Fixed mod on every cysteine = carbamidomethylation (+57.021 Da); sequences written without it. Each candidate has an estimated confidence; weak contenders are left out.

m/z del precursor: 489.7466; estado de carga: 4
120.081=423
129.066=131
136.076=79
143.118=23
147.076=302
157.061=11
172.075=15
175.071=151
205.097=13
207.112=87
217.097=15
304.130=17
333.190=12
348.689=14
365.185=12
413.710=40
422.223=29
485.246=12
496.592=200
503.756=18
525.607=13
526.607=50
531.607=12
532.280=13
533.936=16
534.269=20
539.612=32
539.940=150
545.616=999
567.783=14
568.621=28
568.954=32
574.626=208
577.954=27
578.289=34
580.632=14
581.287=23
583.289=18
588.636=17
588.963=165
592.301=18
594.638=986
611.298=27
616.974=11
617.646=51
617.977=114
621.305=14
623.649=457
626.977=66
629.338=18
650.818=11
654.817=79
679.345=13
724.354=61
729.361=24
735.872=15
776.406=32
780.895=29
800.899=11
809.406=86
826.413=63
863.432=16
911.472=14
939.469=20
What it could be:
  SSFGLRSSQYPHRMRF, 99%
Mods: none
Molecular formula: C86H130N28O23S
Calculated monoisotopic mass: 1954.9584 Da
Error: -0.6 ppm
Explained intensity: 70%
Bond coverage: 9 of 15
From protein: Large ribosomal subunit protein eL6 (LOC113503104, A0A7E5WJ27)
Position in protein: 257-272
Taxon: Trichoplusia ni
Neutral mass: 1954.957 Da
Residues the ladder does not order: L5-R6, P11-F16
Explained peaks: immonium F = 120.08, immonium Y = 136.08, a2 = 147.08, b2-H2O = 157.06, b2 = 175.07, int. FG = 205.10, b3-H2O = 304.13, y5-NH3++ = 365.19, y6-NH3++ = 413.71, y6++ = 422.22, precursor-H2O++++ = 485.25, y7++ = 503.76, y12+++ = 526.61, y13+++ = 545.62, y8++ = 567.78, y4-NH3 = 592.30, y14+++ = 594.64, y9++ = 611.30, y15+++ = 623.65, y10++ = 654.82, y11-NH3++ = 724.35, y5-NH3 = 729.36, y12-NH3++ = 780.90, y13-NH3++ = 809.41, y6-NH3 = 826.41

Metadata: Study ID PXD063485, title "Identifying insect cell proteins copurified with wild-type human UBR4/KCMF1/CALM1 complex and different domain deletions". The biological source of the sample is Trichoplusia ni. Experimental condition: strain: High Five cells; material: purified recombinant human UBR4/KCMF1/CALM1 complex with copurified insect proteins; extract: HisTrap affinity and size-exclusion purification. Digestion protease: trypsin. For these measurements the instrument was Orbitrap Exploris 480 and fragmentation was done by HCD.